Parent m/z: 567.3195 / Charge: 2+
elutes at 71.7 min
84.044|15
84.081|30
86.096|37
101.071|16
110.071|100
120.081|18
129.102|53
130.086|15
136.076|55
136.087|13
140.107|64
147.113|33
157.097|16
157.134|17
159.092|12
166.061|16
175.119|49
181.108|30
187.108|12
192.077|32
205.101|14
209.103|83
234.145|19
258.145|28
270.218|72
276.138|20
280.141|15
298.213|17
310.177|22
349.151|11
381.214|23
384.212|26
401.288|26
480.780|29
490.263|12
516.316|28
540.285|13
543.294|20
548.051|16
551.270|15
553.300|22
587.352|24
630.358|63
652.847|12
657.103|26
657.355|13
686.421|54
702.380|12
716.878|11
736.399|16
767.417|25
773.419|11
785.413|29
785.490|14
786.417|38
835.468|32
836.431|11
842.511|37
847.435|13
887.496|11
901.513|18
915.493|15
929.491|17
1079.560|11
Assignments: {"y1": 175.119, "y4": 587.352, "y5": 686.421, "y6": 785.490, "y7": 842.511, "b4": 349.151, "a2": 101.071, "imm E-H2O": 84.044, "imm Y": 136.076}
What it could be:
* GAYGVVEK(+56.03)VR (moderate, 75%)
Neutral mass: 1132.624 Da

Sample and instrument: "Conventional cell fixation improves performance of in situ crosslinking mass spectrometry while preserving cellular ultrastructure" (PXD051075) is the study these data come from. Organisms in this study: Escherichia coli and Homo sapiens. Proteins were subjected to digestion with trypsin. Mass spectrometer: Orbitrap Eclipse. Fragmentation method: HCD.